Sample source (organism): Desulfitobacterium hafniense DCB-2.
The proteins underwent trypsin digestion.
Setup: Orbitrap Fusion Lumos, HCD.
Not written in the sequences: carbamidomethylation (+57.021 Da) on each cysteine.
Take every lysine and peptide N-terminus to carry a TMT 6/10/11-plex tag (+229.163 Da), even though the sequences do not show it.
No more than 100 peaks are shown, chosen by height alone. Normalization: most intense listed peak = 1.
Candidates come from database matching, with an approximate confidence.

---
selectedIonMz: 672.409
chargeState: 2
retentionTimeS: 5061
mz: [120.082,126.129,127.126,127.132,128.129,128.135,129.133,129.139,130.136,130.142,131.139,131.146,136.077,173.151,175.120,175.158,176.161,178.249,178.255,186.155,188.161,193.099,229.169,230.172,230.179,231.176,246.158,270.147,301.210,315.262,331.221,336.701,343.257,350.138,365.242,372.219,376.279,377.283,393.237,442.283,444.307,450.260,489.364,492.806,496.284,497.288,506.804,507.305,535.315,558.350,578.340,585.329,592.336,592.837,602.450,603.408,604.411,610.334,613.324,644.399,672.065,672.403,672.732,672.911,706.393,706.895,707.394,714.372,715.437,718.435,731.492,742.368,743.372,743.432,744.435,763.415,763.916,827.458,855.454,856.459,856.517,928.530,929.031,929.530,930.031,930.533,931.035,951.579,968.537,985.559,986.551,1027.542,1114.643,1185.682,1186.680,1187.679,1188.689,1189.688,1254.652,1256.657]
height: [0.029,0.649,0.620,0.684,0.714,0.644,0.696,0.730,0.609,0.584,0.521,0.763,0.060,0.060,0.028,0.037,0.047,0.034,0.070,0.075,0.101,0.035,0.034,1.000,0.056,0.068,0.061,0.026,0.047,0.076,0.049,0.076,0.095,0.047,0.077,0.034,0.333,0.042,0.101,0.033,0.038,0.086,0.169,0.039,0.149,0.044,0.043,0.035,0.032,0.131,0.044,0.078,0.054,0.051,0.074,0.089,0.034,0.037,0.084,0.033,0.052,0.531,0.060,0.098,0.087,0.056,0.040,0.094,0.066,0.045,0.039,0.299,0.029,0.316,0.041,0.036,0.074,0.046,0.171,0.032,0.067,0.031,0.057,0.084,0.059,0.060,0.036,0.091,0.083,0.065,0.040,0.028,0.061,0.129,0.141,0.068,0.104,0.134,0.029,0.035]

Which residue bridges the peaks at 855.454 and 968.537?
The interval measures 113.083 and matches leucine or isoleucine (L/I), residue mass 113.084.

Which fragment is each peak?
[(126.129, "reporter ion"), (127.126, "reporter ion"), (127.132, "reporter ion"), (128.129, "reporter ion"), (128.135, "reporter ion"), (129.133, "reporter ion"), (129.139, "reporter ion"), (130.136, "reporter ion"), (130.142, "reporter ion"), (131.139, "reporter ion"), (131.146, "reporter ion"), (136.077, "imm. Y"), (230.172, "intact tag"), (231.176, "intact tag 13C"), (350.138, "int. GYE"), (365.242, "a1"), (376.279, "y1"), (377.283, "y1 13C"), (393.237, "b1"), (450.260, "b2"), (489.364, "y2"), (585.329, "a3"), (602.450, "y3"), (613.324, "b3"), (714.372, "a4"), (731.492, "y4"), (742.368, "b4"), (743.372, "b4 13C"), (827.458, "a5"), (855.454, "b5"), (856.459, "b5 13C"), (951.579, "y6"), (968.537, "b6")]

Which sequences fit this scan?
YGYEIIK (99%)